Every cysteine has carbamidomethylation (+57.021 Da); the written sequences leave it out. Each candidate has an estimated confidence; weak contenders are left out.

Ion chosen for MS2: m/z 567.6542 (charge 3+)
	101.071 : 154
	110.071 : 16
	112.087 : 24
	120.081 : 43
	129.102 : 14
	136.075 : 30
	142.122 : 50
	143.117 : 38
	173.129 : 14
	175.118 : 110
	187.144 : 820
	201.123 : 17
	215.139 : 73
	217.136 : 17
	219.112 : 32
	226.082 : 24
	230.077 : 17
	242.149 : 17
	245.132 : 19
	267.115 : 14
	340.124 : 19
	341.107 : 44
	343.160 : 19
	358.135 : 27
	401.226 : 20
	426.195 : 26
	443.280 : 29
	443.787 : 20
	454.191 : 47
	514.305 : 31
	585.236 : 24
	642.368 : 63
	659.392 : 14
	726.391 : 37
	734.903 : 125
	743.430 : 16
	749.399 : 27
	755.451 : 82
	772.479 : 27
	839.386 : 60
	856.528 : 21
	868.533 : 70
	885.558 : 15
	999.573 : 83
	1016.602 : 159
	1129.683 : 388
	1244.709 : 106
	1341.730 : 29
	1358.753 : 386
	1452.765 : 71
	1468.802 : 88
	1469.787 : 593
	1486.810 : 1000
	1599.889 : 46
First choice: TIQNDIMLLQLSRR
Probability correct: 99%
Modifications: none
Calculated mass: 1699.9403 Da
Error: +0.3 ppm
Matched intensity: 87%
Backbone bonds with an ion: 10 of 13
Protein's organism: Homo sapiens
Measured neutral mass: 1699.941 Da
Matched peaks: [(101.071, "Q immonium"), (112.087, "R-NH3 immonium"), (173.129, "LS-CO internal"), (175.118, "y_1"), (187.144, "a_2"), (201.123, "LS internal"), (215.139, "b_2"), (217.136, "IM-CO internal"), (230.077, "ND internal"), (242.149, "IQ internal"), (245.132, "IM internal"), (343.160, "NDI internal"), (358.135, "QND internal"), (401.226, "y_3-NH3"), (443.280, "y_7(2+)"), (514.305, "y_4-NH3"), (642.368, "y_5-NH3"), (659.392, "y_5"), (734.903, "y_12-H2O(2+)"), (755.451, "y_6-NH3"), (772.479, "y_6"), (868.533, "y_7-NH3"), (885.558, "y_7"), (999.573, "y_8-NH3"), (1016.602, "y_8"), (1129.683, "y_9"), (1244.709, "y_10"), (1341.730, "y_11-NH3"), (1358.753, "y_11"), (1468.802, "y_12-H2O"), (1469.787, "y_12-NH3"), (1486.810, "y_12"), (1599.889, "y_13")]

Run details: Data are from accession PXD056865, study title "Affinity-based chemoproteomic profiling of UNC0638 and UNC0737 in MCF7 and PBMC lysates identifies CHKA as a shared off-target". Source species: Homo sapiens. Conditions of this sample: strain: peripheral blood mononuclear cells; material: whole cell lysate; extract: affinity pull-down on immobilised UNC0965 (biotinylated UNC0638). The proteins had been digested by trypsin. The experiment used Q Exactive as its mass spectrometer. These are deconvoluted peaks, so an ion of higher charge, the precursor included, can appear at its 1+ m/z.